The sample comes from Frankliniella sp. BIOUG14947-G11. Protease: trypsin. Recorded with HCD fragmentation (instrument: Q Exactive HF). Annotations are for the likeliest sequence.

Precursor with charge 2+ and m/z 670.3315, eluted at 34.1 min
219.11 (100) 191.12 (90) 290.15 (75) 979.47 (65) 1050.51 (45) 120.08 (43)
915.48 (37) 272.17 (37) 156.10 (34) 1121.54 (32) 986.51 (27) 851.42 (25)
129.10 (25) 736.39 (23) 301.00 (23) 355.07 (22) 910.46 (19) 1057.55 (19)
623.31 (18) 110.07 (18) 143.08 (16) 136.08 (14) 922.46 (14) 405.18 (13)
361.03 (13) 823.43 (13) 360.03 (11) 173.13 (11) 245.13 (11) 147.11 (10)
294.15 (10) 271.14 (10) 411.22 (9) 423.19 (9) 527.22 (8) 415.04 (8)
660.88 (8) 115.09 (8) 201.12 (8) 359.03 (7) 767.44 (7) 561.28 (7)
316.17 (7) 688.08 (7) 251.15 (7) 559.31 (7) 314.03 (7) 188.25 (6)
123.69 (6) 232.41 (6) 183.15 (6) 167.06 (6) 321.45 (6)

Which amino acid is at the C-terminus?
It is lysine (K).

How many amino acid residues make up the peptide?
Residue count: 12.

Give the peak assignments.
147.11: y1
294.15: y2
423.19: y3
623.31: y4
736.39: y5
851.42: y6
922.46: y7
979.47: y8
1050.51: y9
1121.54: y10
561.28: y10++
219.11: b2
290.15: b3
129.10: y1-H2O
405.18: y3-H2O
559.31: y4-CH4SO
915.48: y8-CH4SO
986.51: y9-CH4SO
1057.55: y10-CH4SO
191.12: a2
115.09: internal-AA-CO
143.08: internal-AA
271.14: internal-AAGA
120.08: F immonium

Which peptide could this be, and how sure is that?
{"AFAAGADIK[Lactyl]EM[Oxidation]K": "fairly high, 90%"}

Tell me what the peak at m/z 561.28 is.
m/z: 561.28 | Ion: y10++ | Description: the last 10 residues (AAGADIKEMK), charge 2+

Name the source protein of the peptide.
Probable enoyl-CoA hydratase, mitochondrial (LOC113205409, A0A6J1S713, Frankliniella occidentalis), residues 95 to 106; it is shared, with other genes numbering 1.

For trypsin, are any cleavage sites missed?
No.